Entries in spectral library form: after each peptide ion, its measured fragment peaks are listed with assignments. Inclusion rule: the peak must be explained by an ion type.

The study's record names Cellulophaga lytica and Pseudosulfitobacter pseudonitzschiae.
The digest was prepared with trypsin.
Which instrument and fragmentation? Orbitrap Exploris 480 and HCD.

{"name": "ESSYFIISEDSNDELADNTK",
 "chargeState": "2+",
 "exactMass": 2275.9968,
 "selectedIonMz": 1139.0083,
 "mzs": [120.081,136.076,233.165,248.161,251.103,261.159,286.103,304.114,311.140,320.124,338.135,362.204,380.158,398.171,424.224,439.184,449.167,467.183,477.232,485.202,511.258,548.267,586.250,596.234,614.245,661.352,699.334,709.320,727.329,790.395,822.406,905.418,1019.466,1106.498,1221.525,1332.553,1350.568,1419.588,1420.580,1437.601,1532.670,1533.664,1550.683,1663.774],
 "intensities": [5,14,6,5,5,7,18,10,8,7,6,14,5,13,6,10,35,15,25,11,7,30,16,35,28,16,11,27,27,16,4,8,8,21,32,5,23,9,10,100,5,6,57,20],
 "annotation": ["imm F","imm Y","int(FI-CO)","y2","int(SY)","int(FI)","b3-H2O","b3","int(YF)","int(SSY-H2O)","int(SSY)","y3","int(SYF-H2O)","int(SYF)","int(YFI)","a4","b4-H2O","b4","y4","int(SSYF)","int(SYFI)","y5","a5","b5-H2O","b5","y6","a6","b6-H2O","b6","y7","b7-H2O","y8","y9","y10","y11","y12-H2O","y12","y13-H2O","y13-NH3","y13","y14-H2O","y14-NH3","y14","y15"]}
Reliability: 0.99